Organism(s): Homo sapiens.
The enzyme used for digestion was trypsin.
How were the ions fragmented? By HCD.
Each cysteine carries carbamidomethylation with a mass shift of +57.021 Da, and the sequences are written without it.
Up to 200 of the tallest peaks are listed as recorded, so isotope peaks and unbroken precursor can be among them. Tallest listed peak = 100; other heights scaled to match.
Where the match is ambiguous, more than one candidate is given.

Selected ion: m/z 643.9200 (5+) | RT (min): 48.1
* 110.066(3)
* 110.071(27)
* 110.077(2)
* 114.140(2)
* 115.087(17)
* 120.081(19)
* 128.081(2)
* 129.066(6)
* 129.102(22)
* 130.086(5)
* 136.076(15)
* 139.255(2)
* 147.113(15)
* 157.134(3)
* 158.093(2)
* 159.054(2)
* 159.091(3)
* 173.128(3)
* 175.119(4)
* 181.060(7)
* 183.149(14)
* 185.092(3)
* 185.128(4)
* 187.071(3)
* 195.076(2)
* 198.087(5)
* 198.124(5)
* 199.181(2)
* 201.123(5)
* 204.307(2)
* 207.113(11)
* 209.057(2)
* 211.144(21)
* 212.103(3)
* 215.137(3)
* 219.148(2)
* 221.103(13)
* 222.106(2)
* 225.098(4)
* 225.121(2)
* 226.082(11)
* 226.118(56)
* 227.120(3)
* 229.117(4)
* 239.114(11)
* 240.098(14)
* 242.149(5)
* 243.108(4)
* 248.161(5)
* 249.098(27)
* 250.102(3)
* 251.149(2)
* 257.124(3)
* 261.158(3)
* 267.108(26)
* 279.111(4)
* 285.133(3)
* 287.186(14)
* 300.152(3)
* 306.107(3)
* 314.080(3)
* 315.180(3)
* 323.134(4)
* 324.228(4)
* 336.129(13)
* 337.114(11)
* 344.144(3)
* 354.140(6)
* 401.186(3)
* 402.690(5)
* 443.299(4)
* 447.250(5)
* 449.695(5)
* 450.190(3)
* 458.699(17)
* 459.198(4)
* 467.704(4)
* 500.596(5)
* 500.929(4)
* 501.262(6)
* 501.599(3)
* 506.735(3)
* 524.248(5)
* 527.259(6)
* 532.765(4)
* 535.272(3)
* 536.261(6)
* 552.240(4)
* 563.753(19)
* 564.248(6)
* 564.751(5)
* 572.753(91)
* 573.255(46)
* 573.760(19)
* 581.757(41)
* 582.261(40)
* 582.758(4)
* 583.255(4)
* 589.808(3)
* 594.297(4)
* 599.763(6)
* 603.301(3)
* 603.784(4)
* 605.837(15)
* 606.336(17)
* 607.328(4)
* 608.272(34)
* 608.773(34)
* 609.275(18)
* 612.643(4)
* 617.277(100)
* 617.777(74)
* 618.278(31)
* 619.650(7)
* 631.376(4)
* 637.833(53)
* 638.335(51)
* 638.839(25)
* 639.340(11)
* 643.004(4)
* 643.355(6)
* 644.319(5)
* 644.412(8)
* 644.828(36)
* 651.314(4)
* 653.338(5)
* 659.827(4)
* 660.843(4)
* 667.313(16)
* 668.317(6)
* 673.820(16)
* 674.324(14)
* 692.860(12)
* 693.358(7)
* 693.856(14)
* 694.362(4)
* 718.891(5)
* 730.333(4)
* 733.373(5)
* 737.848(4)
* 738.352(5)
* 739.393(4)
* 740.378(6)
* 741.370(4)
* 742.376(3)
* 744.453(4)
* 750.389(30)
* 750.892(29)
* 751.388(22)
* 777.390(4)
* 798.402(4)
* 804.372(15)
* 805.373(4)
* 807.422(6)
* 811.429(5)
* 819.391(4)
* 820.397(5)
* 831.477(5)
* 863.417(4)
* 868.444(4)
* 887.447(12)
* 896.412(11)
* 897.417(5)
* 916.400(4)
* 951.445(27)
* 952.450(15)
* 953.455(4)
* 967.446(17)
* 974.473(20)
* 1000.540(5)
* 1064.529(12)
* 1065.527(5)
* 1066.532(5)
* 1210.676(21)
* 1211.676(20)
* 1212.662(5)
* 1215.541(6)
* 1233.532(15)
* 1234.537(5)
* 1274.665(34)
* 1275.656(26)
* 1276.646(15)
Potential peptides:
1. EHSSLGHADLDALQQNPQPLIFHMEM(+15.99)LK [0.55]
2. EHSSLGHADLDALQQNPQPLIFHM(+15.99)EMLK [0.45]
Protein's organism: Homo sapiens
Ion assignments for the first candidate: 110.071 Imm-H | 120.081 Imm-F | 129.102 y(1)-H2O | 130.086 y(1)-NH3 | 147.113 y(1) | 157.134 internal AL-CO | 173.128 internal SL-CO | 183.149 internal PL-CO | 185.128 internal AL | 187.071 internal AD | 198.124 internal PQ-CO | 201.123 internal SL | 211.144 internal PL | 212.103 internal NP | 225.098 internal HS | 226.118 internal PQ | 227.120 internal PQ isotope | 229.117 internal DL | 239.114 a(2) | 242.149 internal LQ | 243.108 internal QN | 249.098 b(2)-H2O | 250.102 b(2)-H2O isotope | 257.124 internal QQ | 261.158 internal IF | 267.108 b(2) | 285.133 internal FH | 300.152 internal ADL | 324.228 internal PLI | 336.129 b(3)-H2O | 344.144 internal DLD | 354.140 b(3) | 401.186 b(8)-H2O^2 | 402.690 y(6)^2 | 458.699 b(9)-H2O^2 | 459.198 b(9)-H2O^2 isotope | 467.704 b(9)^2 | 500.596 y(12)^3 | 500.929 y(12)^3 isotope | 501.262 y(12)^3 2nd isotope | 501.599 y(12)^3 3rd isotope | 524.248 b(10)^2 | 532.765 y(8)^2 | 572.753 b(11)-H2O^2 | 573.255 b(11)-H2O^2 isotope | 573.760 b(11)-H2O^2 2nd isotope | 581.757 b(11)^2 | 582.261 b(11)^2 isotope | 582.758 b(11)^2 2nd isotope | 583.255 b(11)^2 3rd isotope | 605.837 y(10)-CH4SO^2 | 606.336 y(10)-CH4SO^2 isotope | 608.272 b(12)-H2O^2 | 608.773 b(12)-H2O^2 isotope | 609.275 b(12)-H2O^2 2nd isotope | 617.277 b(12)^2 | 617.777 b(12)^2 isotope | 618.278 b(12)^2 2nd isotope | 637.833 y(10)^2 | 638.335 y(10)^2 isotope | 638.839 y(10)^2 2nd isotope | 639.340 y(10)^2 3rd isotope | 667.313 y(5) | 668.317 y(5) isotope | 673.820 b(13)^2 | 674.324 b(13)^2 isotope | 692.860 y(11)-H2O^2 | 693.358 y(11)-H2O^2 isotope | 730.333 b(7)-H2O | 737.848 b(14)^2 | 738.352 b(14)^2 isotope | 739.393 internal PLIFHM | 740.378 y(6)-CH4SO | 750.389 y(12)^2 | 750.892 y(12)^2 isotope | 751.388 y(12)^2 2nd isotope | 798.402 y(13)-H2O^2 | 804.372 y(6) | 805.373 y(6) isotope | 887.447 y(7)-CH4SO | 951.445 y(7) | 952.450 y(7) isotope | 953.455 y(7) 2nd isotope | 1064.529 y(8) | 1065.527 y(8) isotope | 1066.532 y(8) 2nd isotope | 1215.541 b(12)-H2O | 1274.665 y(10)